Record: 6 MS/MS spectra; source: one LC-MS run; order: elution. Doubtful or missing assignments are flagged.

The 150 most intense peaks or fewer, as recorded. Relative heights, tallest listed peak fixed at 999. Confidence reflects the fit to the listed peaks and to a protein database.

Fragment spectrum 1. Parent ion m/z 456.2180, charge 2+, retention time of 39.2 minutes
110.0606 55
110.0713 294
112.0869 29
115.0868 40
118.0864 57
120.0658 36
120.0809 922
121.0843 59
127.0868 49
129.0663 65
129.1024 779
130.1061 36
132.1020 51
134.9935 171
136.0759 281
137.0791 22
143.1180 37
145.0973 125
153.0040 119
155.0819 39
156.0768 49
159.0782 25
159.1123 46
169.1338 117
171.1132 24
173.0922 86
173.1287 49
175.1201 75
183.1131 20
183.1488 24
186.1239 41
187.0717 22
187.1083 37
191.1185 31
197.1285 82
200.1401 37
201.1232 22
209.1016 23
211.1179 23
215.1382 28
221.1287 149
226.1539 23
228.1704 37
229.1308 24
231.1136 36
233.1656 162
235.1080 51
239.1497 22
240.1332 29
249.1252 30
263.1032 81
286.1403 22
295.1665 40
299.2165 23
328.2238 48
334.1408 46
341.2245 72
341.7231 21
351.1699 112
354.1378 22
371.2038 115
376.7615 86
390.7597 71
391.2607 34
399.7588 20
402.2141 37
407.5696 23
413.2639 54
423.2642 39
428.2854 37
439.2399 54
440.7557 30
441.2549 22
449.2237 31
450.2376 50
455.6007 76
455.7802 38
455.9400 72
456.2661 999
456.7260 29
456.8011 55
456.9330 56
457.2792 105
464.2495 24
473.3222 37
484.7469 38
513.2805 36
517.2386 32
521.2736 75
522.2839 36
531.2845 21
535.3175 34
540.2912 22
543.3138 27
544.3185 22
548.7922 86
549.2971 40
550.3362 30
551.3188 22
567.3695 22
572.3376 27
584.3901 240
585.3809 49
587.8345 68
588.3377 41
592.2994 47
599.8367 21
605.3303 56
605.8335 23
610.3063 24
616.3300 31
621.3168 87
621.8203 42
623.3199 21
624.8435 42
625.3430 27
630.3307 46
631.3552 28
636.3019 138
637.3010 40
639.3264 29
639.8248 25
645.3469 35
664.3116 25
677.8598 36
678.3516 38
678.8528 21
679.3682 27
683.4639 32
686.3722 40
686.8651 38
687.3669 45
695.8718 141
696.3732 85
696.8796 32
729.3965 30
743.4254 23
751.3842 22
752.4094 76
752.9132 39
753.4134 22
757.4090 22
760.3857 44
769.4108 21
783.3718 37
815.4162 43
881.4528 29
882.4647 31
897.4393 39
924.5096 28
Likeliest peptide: GAFDAVKCT
Probability correct: 0.95
Calculated mass: 910.4219 Da
Explained intensity: 16%
Backbone bonds with an ion: 6 of 8
Protein's organism: Homo sapiens
Order not fixed by the main ion series: G1-A2, K7-C8
Matched peaks:
120.0658 y1
351.1699 y3
450.2376 y4
521.2736 y5
636.3019 y6
783.3718 y7
129.0663 b2
334.1408 y3-NH3
120.0809 F immonium
121.0843 F immonium isotope
637.3010 y6 isotope

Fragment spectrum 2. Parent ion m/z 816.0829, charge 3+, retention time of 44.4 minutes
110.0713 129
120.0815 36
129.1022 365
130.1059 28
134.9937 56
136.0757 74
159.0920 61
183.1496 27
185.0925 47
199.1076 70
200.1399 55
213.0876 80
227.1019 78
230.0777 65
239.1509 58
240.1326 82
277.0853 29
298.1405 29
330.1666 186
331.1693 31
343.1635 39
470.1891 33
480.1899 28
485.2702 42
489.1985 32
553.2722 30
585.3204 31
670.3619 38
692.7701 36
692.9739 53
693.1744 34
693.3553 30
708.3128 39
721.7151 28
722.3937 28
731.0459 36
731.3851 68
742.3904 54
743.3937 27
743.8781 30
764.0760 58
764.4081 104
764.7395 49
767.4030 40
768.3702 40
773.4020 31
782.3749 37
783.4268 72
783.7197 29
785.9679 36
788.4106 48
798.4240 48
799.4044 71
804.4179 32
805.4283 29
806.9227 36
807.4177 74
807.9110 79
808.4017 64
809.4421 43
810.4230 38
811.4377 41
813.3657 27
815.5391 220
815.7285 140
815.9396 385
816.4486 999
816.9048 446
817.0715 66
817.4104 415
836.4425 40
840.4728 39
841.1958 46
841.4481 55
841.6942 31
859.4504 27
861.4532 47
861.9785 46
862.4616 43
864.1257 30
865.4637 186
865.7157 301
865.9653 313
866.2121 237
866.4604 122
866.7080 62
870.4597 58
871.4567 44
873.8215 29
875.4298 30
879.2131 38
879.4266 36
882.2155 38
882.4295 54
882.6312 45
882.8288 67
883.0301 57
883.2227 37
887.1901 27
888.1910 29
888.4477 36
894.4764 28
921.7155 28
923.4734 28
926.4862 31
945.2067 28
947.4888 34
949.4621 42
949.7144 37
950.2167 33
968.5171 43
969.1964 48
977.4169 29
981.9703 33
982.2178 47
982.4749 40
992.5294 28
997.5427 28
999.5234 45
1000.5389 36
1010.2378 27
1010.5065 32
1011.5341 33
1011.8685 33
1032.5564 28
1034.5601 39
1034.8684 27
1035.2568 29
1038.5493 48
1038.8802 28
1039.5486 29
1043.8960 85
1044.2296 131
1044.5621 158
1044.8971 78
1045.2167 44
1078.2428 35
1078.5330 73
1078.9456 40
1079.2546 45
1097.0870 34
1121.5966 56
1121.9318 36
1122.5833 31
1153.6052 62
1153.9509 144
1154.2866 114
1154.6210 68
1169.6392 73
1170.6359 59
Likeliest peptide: not identified

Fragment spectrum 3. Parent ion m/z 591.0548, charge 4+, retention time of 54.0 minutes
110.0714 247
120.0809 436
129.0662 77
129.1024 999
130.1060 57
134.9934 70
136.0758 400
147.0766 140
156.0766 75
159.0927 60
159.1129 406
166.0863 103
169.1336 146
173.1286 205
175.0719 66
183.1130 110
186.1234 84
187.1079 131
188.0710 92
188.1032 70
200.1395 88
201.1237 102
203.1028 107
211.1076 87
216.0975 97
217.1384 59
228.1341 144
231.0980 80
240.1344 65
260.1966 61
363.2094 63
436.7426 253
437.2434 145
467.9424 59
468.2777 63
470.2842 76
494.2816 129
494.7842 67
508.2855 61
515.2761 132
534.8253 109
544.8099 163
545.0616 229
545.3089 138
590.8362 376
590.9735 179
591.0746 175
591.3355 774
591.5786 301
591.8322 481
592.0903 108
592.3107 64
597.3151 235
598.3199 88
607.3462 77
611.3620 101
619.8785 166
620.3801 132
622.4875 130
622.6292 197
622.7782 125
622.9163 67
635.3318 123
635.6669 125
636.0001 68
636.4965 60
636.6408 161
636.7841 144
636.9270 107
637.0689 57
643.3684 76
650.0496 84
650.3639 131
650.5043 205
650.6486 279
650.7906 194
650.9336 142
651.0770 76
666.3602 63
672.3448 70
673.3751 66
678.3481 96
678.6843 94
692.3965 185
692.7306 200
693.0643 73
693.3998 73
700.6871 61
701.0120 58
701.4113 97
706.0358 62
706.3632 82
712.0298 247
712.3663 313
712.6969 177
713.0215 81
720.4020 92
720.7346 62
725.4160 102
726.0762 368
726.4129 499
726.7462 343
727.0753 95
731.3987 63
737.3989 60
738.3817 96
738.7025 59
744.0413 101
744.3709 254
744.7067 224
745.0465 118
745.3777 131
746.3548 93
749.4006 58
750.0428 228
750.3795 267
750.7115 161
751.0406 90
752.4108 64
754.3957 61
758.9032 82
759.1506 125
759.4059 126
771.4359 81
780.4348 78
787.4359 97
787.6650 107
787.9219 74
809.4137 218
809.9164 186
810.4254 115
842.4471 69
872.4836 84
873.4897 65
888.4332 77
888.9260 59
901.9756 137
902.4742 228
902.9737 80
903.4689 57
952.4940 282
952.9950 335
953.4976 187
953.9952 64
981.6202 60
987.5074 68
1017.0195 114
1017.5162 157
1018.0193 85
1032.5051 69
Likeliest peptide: none found

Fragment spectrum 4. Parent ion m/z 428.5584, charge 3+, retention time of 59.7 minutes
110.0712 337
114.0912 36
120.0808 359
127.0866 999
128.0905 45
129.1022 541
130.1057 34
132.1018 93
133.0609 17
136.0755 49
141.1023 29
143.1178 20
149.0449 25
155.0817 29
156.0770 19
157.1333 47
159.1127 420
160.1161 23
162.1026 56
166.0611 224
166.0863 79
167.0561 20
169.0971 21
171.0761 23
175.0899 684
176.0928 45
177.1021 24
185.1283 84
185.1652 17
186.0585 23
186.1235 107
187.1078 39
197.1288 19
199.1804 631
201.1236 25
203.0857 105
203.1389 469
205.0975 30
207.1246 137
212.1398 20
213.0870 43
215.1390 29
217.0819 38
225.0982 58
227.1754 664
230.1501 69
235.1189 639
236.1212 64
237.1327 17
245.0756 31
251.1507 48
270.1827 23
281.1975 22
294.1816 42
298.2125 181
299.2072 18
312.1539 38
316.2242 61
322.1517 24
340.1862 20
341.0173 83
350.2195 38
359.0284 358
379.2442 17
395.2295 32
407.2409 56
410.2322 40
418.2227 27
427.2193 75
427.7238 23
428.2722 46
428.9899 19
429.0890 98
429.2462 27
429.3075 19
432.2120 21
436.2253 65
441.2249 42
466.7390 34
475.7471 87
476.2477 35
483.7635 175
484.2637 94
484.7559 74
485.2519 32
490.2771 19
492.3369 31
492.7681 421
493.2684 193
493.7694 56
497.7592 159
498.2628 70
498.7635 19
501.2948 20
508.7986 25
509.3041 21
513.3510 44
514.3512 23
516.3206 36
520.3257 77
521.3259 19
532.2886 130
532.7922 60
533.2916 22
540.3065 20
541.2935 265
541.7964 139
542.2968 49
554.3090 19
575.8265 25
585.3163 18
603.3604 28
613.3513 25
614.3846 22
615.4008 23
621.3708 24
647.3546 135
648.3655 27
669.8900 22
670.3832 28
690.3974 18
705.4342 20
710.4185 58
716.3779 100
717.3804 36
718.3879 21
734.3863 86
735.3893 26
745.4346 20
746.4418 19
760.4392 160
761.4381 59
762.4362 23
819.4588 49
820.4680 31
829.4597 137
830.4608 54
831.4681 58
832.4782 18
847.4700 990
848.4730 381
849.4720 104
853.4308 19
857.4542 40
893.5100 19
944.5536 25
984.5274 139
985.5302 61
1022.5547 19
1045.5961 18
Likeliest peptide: AMPHSIMRIDI
Probability correct: 0.99
Calculated mass: 1282.6526 Da
Explained intensity: 35%
Backbone bonds with an ion: 6 of 10
Protein's organism: Homo sapiens
Order not fixed by the main ion series: A1-M2, M7-D10
Matched peaks:
132.1018 y1
647.3546 y5
760.4392 y6
847.4700 y7
984.5274 y8
492.7681 y8++
541.2935 y9++
203.0857 b2
114.0912 y1-H2O
829.4597 y7-H2O
483.7635 y8-H2O++
532.2886 y9-H2O++
175.0899 a2
322.1517 PHS internal
110.0712 H immonium
176.0928 a2 isotope
484.2637 y8-H2O++ isotope
493.2684 y8++ isotope
493.7694 y8++ 2nd isotope
532.7922 y9-H2O++ isotope
533.2916 y9-H2O++ 2nd isotope
541.7964 y9++ isotope
542.2968 y9++ 2nd isotope
761.4381 y6 isotope
762.4362 y6 2nd isotope
830.4608 y7-H2O isotope
831.4681 y7-H2O 2nd isotope
832.4782 y7-H2O 3rd isotope
848.4730 y7 isotope
849.4720 y7 2nd isotope
985.5302 y8 isotope

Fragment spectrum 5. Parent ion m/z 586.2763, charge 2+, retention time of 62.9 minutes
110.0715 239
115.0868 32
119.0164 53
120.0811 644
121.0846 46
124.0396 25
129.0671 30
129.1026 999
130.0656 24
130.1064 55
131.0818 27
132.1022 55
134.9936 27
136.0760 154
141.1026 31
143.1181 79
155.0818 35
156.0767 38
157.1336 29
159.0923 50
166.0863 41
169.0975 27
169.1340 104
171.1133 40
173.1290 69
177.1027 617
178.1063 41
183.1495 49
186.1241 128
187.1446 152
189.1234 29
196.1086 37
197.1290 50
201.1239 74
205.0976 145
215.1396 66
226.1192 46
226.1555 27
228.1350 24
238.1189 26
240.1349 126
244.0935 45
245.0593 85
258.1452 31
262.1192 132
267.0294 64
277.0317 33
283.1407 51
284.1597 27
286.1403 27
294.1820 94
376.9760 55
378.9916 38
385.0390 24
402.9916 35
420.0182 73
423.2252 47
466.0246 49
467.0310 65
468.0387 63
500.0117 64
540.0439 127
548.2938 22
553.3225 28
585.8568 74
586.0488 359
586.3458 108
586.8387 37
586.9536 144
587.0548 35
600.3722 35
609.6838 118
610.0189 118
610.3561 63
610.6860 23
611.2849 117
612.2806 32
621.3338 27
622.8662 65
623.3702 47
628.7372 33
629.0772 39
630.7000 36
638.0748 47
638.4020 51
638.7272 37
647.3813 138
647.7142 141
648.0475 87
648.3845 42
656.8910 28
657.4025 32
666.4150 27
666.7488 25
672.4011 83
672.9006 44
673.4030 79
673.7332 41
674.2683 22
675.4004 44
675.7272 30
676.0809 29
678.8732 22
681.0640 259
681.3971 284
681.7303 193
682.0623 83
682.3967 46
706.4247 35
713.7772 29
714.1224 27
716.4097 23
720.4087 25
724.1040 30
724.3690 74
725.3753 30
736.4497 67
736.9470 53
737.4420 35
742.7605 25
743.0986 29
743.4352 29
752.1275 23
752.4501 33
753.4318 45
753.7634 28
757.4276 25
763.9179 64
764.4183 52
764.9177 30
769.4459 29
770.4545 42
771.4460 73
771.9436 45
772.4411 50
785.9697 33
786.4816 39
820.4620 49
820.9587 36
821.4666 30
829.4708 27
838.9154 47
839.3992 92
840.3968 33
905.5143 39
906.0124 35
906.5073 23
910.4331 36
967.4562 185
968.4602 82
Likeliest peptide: unknown

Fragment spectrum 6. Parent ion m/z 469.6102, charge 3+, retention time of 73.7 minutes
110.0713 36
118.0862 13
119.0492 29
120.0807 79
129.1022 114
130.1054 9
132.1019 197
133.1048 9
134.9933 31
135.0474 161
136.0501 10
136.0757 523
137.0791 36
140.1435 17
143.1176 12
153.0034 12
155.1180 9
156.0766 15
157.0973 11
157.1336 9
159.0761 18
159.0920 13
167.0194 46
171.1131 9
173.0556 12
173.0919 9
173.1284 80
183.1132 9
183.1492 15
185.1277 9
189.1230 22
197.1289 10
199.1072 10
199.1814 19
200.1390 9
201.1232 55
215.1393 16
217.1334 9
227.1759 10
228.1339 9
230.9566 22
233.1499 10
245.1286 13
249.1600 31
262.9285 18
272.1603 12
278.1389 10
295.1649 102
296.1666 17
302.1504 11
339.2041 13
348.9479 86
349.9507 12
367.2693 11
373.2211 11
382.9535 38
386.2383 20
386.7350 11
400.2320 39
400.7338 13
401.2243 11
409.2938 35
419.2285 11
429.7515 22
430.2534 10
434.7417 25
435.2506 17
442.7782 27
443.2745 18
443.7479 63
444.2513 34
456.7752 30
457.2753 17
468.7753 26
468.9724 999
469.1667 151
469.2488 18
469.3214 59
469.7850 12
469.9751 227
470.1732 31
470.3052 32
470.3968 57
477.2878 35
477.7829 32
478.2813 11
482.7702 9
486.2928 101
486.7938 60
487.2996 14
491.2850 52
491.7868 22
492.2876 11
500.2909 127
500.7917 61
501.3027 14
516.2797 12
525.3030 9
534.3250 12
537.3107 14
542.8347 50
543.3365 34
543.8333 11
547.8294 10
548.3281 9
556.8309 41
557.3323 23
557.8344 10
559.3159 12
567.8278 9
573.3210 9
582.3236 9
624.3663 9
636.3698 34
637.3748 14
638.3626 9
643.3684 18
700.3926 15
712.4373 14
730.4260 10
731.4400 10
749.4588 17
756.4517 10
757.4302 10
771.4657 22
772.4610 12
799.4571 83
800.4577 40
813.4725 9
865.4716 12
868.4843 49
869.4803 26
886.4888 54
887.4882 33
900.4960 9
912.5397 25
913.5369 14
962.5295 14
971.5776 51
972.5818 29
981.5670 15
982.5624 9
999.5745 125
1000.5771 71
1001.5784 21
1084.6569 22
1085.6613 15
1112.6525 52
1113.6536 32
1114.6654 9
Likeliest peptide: GGKRPFGVSLLYI
Probability correct: 0.98
Calculated mass: 1405.8082 Da
Explained intensity: 44%
Backbone bonds with an ion: 7 of 12
Protein's organism: Homo sapiens
Order not fixed by the main ion series: G1-F6
Matched peaks:
132.1019 y1
295.1649 y2
643.3684 b6
700.3926 b7
799.4571 b8
400.2320 b8++
886.4888 b9
443.7479 b9++
999.5745 b10
500.2909 b10++
1112.6525 b11
556.8309 b11++
638.3626 b12++
868.4843 b9-H2O
434.7417 b9-H2O++
981.5670 b10-H2O
491.2850 b10-H2O++
547.8294 b11-H2O++
771.4657 a8
971.5776 a10
1084.6569 a11
129.1022 GV-CO internal
157.0973 GV internal
173.1284 SL-CO internal
183.1132 SL-H2O internal
199.1814 LL-CO internal
201.1232 SL internal
217.1334 PF-CO internal
227.1759 LL internal
245.1286 PF internal
302.1504 PFG internal
120.0807 F immonium
136.0757 Y immonium
130.1054 GV-CO internal isotope
133.1048 y1 isotope
137.0791 Y immonium isotope
296.1666 y2 isotope
400.7338 b8++ isotope
444.2513 b9++ isotope
491.7868 b10-H2O++ isotope
492.2876 b10-H2O++ 2nd isotope
500.7917 b10++ isotope
548.3281 b11-H2O++ isotope
557.3323 b11++ isotope
557.8344 b11++ 2nd isotope
800.4577 b8 isotope
869.4803 b9-H2O isotope
887.4882 b9 isotope
972.5818 a10 isotope
982.5624 b10-H2O isotope
1000.5771 b10 isotope
1001.5784 b10 2nd isotope
1085.6613 a11 isotope
1113.6536 b11 isotope
1114.6654 b11 2nd isotope

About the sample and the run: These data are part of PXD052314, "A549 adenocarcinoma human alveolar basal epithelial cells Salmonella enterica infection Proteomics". The study covers Escherichia coli and Homo sapiens. The study asks whether proteasome-derived peptides act as antimicrobial defense peptides and how proteasome composition changes during bacterial infection. A549 lung epithelial cells were infected with Salmonella enterica for 1 or 4 hours in triplicate and analysed by whole-cell shotgun proteomics, peptidomics of proteasome-derived peptides (MAPP) and proteasome pull-down proteomics. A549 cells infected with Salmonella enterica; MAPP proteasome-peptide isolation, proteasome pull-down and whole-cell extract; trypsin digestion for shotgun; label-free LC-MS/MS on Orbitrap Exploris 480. Sample conditions: strain: A549; material: cells. Protease digestion: not performed. These are HCD spectra acquired on Orbitrap Exploris 480.